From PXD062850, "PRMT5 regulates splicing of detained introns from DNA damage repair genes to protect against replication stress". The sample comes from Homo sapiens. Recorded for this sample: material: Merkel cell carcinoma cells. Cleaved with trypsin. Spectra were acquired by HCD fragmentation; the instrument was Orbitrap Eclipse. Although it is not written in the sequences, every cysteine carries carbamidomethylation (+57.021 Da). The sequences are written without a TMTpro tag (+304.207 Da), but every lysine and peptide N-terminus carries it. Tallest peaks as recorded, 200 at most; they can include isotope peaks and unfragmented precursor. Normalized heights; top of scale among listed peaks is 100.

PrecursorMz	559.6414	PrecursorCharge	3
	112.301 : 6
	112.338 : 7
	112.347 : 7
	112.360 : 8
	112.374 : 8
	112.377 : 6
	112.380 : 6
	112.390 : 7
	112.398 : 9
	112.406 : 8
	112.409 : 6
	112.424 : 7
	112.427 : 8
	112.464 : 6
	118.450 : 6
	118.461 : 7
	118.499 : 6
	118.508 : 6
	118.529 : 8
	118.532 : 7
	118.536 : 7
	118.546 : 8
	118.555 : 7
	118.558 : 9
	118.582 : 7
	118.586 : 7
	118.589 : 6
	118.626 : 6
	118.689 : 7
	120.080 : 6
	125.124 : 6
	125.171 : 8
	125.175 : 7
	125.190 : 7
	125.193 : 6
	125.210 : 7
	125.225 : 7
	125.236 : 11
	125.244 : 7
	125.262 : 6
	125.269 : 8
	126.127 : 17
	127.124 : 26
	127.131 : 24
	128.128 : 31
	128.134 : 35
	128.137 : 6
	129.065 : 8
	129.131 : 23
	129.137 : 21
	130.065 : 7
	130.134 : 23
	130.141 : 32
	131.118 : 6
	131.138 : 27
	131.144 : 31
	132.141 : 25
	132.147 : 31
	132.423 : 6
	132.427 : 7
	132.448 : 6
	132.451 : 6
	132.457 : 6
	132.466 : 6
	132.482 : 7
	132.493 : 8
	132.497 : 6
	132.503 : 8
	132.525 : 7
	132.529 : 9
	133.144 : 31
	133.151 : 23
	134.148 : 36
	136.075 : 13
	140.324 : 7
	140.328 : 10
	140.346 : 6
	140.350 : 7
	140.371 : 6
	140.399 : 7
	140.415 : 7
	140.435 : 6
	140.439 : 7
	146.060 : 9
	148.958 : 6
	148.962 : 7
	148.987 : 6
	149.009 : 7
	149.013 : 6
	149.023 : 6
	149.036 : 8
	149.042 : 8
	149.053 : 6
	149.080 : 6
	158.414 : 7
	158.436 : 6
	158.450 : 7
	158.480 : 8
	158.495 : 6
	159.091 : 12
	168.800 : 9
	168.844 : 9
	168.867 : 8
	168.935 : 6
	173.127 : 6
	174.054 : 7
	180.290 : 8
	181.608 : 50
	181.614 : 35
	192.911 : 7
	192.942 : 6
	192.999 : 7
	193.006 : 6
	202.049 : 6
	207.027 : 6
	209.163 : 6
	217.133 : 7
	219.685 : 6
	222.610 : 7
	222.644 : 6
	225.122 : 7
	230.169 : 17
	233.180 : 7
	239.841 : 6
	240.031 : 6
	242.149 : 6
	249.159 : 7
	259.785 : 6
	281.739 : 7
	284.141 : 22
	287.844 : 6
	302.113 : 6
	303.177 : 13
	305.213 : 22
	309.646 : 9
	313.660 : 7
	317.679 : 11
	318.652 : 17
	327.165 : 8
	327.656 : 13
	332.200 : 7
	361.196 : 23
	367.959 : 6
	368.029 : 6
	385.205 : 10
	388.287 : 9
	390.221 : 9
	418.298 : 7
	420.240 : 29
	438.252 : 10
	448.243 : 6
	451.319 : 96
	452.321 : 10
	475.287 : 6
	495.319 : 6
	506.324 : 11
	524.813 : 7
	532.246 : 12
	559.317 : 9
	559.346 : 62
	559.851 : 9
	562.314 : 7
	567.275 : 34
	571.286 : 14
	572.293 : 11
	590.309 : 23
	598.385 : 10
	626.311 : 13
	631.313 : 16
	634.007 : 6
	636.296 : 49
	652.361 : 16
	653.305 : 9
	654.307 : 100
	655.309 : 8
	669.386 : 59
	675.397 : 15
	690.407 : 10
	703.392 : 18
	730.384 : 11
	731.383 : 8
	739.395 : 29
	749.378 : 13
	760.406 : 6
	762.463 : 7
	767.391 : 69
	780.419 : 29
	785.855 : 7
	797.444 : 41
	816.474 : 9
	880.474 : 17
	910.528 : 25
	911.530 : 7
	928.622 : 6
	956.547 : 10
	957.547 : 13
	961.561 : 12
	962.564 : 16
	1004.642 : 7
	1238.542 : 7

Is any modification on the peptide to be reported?
Yes, the following: oxidation on M2 and dioxidation on W7.

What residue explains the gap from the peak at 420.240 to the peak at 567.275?
Spacing 147.035 -> methionine (M) with oxidation, residue mass 147.035.

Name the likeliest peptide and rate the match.
- DM(ox)SIIQW(diox)K (prob. 0.90)

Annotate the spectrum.
y1 451.32; y2 669.39; y3 797.44; y4 910.53; b1 420.24; b2 567.28; b3 654.31; b4 767.39; b5 880.47; y2-NH3 652.36; y3-NH3 780.42; b3-CH4SO 590.31; b3-H2O 636.30; b4-CH4SO 703.39; b4-H2O 749.38; b5-CH4SO 816.47; a3 626.31; a4 739.40; W immonium 159.09; tag ion 305.21; reporter ion 126.13; reporter ion 127.12; reporter ion 127.13; reporter ion 128.13; reporter ion 128.13; reporter ion 128.14; reporter ion 129.13; reporter ion 129.14; reporter ion 130.13; reporter ion 130.14; reporter ion 131.14; reporter ion 131.14; reporter ion 132.14; reporter ion 132.15; reporter ion 133.14; reporter ion 133.15; reporter ion 134.15; y1+i 452.32; b3+i 655.31; y4+i 911.53

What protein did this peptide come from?
Echinoderm microtubule-associated protein-like 4 (EML4, Q9HC35), residues 856 to 863.

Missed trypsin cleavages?
Missed cleavages: none.

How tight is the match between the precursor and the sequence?
theoretical_mz=559.6440; error=-4.6 ppm.